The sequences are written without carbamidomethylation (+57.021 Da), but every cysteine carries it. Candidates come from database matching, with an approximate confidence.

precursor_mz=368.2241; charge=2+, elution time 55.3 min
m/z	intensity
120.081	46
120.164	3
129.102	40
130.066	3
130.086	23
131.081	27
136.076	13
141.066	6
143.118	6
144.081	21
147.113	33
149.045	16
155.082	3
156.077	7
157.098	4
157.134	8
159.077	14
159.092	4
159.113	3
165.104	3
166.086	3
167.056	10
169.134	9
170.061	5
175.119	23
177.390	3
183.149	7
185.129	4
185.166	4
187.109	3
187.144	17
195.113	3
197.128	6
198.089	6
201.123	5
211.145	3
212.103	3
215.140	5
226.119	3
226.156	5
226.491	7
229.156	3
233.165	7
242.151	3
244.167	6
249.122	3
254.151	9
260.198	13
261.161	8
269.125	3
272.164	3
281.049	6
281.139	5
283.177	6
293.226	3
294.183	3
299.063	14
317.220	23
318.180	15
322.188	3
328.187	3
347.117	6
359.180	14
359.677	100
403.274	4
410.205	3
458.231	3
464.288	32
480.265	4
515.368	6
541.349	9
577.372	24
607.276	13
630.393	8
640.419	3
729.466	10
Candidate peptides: {"GTLFGIK": 0.95}
Modifications: none; Elemental formula: C35H58N8O9; Calculated mass: 734.4327 Da; Explained intensity: 39%; Cleavages seen: 5 of 6; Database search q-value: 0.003; Observed mass: 734.434 Da; Stretches of unproven order: G1-T2
Peaks accounted for: 120.081 imm(F), 129.102 y1-H2O, 130.086 y1-NH3, 131.081 a2, 141.066 b2-H2O, 147.113 y1, 159.077 b2, 244.167 a3, 254.151 b3-H2O, 260.198 y2, 272.164 b3, 317.220 y3, 318.180 internal LFG, 464.288 y4, 577.372 y5

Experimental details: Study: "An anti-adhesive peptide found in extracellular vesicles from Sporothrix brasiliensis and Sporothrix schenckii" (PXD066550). Species: Sporothrix sp. enzyme=trypsin. Fragment spectra were generated by HCD and measured on Orbitrap Exploris 480.